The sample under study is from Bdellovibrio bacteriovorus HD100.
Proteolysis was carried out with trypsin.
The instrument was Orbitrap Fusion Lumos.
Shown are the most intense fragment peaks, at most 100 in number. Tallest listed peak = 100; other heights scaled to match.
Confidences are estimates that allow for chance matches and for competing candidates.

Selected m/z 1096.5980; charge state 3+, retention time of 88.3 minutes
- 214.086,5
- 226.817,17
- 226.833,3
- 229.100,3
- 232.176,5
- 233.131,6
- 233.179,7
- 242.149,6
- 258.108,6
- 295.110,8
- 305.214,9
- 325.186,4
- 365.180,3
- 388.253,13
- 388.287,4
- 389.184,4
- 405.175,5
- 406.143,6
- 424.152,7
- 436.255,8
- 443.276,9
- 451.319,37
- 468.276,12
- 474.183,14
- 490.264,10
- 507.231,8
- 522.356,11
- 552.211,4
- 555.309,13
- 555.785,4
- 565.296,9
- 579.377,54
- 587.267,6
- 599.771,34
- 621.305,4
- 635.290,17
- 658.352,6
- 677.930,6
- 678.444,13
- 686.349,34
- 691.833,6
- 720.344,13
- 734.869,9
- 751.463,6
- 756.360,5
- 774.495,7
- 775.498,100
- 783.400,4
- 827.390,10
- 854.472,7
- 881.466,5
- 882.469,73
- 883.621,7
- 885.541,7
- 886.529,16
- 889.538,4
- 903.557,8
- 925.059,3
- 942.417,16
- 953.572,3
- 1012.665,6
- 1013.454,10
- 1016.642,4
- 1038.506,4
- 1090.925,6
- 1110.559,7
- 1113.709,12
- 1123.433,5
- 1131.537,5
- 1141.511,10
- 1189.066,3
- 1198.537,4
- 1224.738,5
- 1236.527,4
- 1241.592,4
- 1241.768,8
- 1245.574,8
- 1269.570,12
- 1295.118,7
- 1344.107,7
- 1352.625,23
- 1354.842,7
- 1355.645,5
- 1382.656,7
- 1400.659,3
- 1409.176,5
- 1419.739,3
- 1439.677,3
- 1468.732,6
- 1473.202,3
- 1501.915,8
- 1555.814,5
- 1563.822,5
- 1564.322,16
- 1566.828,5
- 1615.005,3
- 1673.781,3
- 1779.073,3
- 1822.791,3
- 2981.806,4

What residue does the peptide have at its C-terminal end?
Lysine (K)

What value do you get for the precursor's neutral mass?
3286.772 Da, obtained as 3 × (m/z − 1.00728).

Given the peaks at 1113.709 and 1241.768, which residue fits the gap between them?
The interval measures 128.059 and matches glutamine (Q), residue mass 128.059.

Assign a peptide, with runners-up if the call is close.
[TMTpro]-MEFDDAQGALGAYLFLQTEK[TMTpro]K[TMTpro]
Assignment confidence: 0.99

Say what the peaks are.
242.15 -> internal-GAL, 305.21 -> intact tag, 436.26 -> b1, 451.32 -> y1, 490.26 -> internal-FLQT, 565.30 -> b2, 677.93 -> y6^2, 751.46 -> y7^2, 827.39 -> b4, 883.62 -> y2, 889.54 -> y9^2, 925.06 -> y10^2, 942.42 -> b5, 953.57 -> y11^2, 1012.67 -> y3, 1013.45 -> b6, 1090.93 -> precursor-NH3^3, 1113.71 -> y4, 1141.51 -> b7, 1198.54 -> b8, 1224.74 -> y5-NH3, 1241.77 -> y5, 1269.57 -> b9, 1354.84 -> y6, 1382.66 -> b10, 1439.68 -> b11, 1501.92 -> y7, 1615.01 -> y8, 1673.78 -> b13
Further peaks fit a co-eluting peptide: [TMTpro]-YSMPVPMMNIINGGEHADNNVDIQEFM[Oxidation]IQPVGAK[TMTpro], 4+, precursor 1096.80. Ions: 522.36 -> y2, 555.31 -> b2, 579.38 -> y3, 678.44 -> y4, 686.35 -> b3, 775.50 -> y5, 783.40 -> b4, 882.47 -> b5, 903.56 -> y6, 1016.64 -> y7, 1110.56 -> b7, 1355.65 -> b9, 1468.73 -> b10